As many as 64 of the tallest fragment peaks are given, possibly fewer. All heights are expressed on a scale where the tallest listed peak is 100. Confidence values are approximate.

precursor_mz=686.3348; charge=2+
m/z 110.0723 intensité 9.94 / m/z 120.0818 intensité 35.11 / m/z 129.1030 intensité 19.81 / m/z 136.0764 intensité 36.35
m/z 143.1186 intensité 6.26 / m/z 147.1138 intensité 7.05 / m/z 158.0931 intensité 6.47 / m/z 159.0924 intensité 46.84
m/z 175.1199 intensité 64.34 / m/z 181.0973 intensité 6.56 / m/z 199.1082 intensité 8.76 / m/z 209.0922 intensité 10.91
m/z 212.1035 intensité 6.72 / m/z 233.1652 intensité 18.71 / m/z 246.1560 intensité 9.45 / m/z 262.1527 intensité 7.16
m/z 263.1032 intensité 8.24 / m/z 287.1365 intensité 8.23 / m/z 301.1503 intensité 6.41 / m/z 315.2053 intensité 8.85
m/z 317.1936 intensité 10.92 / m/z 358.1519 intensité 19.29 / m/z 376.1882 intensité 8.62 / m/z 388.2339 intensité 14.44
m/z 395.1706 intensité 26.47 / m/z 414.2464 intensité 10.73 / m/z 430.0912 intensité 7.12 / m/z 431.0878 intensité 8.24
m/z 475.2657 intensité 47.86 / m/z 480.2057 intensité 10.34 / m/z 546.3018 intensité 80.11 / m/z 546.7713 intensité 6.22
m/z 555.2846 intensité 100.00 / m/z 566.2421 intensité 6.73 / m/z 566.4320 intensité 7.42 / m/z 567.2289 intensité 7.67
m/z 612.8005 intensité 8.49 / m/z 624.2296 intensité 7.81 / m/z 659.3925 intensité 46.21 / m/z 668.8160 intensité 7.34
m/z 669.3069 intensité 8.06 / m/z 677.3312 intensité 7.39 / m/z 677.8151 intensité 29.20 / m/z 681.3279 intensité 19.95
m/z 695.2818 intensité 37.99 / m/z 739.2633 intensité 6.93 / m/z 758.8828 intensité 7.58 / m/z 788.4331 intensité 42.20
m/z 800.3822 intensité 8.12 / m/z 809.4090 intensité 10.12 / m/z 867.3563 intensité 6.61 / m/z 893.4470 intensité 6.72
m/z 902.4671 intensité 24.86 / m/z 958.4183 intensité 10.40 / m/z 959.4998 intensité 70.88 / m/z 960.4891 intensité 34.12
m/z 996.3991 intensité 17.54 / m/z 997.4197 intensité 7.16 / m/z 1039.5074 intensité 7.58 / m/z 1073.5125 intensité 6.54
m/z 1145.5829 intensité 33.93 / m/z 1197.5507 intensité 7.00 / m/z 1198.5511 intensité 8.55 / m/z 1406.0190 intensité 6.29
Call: EPWGNELASAAAR (good)
Modified residues: none
Matched intensity: 57%
Bonds covered: 11 of 12
Organism: Homo sapiens
Observed mass: 1370.655 Da
Identified fragments:
y6+ 546.30
y10+ 959.50
y1+ 175.12
y5+ 475.27
immonium W 159.09
y7+ 659.39
y8+ 788.43
b6-H2O+ 695.28
y11+ 1145.58
p-NH3++ 677.82
b3-H2O+ 395.17
y9+ 902.47
WGN internal 358.15
y4+ 388.23
y3+ 317.19
b2-H2O+ 209.09
y2+ 246.16
a2+ 199.11
b12+ isotope 1198.55
y12-H2O++ 612.80
b5-NH3+ 567.23
p-H2O++ 677.33
b12+ 1197.55
b5-H2O+ 566.24
y1-NH3+ 158.09
ASAA internal 301.15

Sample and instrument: This sample is of Homo sapiens origin. The fragmentation method was HCD.